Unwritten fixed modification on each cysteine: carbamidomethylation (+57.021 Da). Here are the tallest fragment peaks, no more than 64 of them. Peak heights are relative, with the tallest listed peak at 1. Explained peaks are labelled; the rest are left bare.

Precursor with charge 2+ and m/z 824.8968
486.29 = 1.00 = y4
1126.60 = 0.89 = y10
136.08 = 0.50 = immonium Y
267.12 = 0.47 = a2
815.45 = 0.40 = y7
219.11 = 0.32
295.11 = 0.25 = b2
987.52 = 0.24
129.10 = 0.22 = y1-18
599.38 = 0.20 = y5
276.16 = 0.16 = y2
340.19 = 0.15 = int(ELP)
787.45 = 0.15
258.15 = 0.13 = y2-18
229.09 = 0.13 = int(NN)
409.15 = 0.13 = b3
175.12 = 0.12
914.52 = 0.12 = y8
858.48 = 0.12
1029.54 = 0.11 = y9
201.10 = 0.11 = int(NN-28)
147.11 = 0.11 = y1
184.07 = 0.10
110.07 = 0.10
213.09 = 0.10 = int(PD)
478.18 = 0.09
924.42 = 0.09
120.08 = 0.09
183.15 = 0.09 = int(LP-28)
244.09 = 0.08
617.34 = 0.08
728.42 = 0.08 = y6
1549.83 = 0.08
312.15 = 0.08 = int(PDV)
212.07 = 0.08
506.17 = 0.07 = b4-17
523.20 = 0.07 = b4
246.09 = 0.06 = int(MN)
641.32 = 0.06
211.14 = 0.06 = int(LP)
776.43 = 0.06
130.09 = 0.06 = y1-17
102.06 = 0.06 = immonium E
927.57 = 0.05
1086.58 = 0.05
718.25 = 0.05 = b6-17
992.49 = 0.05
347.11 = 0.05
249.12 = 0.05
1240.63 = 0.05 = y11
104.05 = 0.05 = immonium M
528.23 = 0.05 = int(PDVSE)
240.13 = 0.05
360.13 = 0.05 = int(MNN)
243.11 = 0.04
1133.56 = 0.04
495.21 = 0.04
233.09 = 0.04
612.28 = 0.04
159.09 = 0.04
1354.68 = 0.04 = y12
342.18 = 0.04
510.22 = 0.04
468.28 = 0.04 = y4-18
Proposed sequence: YMNNPDVSELPIEK (confident)
Modified residues: none | Calculated monoisotopic mass: 1647.7814 Da | Error: -1.4 ppm | Intensity explained: 71% | Bonds covered: 11 of 13 | Protein: U-box domain-containing protein (Tb03.25B21.20, Q57XK6) | Organism: Trypanosoma brucei | Stretches of unproven order: Y1-M2, P11-I12

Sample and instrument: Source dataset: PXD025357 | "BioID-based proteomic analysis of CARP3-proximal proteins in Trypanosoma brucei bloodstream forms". Sample organism: Trypanosoma brucei. The sample: material: cells; time: bloodstream form. The enzyme used for digestion was trypsin. Instrument = Q Exactive. Multiply charged fragments may be listed at their singly charged m/z, since the data were charge-deconvoluted.